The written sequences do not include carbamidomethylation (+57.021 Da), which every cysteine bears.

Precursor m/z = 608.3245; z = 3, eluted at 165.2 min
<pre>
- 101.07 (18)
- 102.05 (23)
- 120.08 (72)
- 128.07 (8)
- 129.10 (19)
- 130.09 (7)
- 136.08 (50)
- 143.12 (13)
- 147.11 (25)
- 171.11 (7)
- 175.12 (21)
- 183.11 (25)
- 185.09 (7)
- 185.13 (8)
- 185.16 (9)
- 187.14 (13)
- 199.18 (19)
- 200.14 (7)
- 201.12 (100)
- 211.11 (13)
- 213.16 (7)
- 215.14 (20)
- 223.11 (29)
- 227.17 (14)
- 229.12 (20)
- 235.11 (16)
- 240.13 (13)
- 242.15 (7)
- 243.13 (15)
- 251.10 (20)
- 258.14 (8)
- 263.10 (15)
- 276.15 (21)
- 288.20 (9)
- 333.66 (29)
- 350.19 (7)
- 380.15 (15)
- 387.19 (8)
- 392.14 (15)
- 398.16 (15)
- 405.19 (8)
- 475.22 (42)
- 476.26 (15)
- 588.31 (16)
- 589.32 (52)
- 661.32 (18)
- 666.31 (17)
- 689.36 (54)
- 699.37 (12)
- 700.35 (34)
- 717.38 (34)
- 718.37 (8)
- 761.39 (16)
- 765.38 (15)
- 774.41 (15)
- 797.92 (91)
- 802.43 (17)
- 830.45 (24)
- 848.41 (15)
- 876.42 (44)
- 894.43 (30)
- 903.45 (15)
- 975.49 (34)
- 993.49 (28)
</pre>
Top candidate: EVPRAPEDVIQALEEK
Confidence in the match: secure
Modifications: none
Monoisotopic mass: 1821.9472 Da
Explained intensity: 53%
From protein: RNA N(6)-adenosine-methyltransferase METTL16 (METTL16, Q86W50)
Protein positions: 394-409
Precursor neutral mass: 1821.952 Da
Stretches of unproven order: E1-V2, P3-D8, A12-L13
Peak assignments: 201.12 -> a2; 797.92 -> y14 2+; 589.32 -> y5; 876.42 -> b8-H2O; 717.38 -> y6; 975.49 -> b9-H2O; 700.35 -> y6-NH3; 894.43 -> b8; 993.49 -> b9; 147.11 -> y1; 830.45 -> y7; 102.05 -> a1; 276.15 -> y2; 229.12 -> b2; 215.14 -> int. LE-CO; 129.10 -> y1-H2O; 101.07 -> Q immonium; 761.39 -> b7-H2O; 243.13 -> int. LE; 774.41 -> b14 2+; 211.11 -> b2-H2O; 699.37 -> y6-H2O; 185.16 -> int. VI-CO; 405.19 -> y3; 185.13 -> int. AL; 387.19 -> y3-H2O; 258.14 -> y2-H2O; 242.15 -> int. IQ; 350.19 -> y6-H2O 2+; 130.09 -> y1-NH3; 213.16 -> int. VI

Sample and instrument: Species: Homo sapiens. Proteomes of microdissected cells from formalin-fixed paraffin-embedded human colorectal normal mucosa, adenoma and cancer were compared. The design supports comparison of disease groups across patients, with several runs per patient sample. Sample details: material: colorectal tissue, microdissected cells (FFPE); clinical group: normal mucosa. The sample was digested using trypsin. Fragmentation = HCD.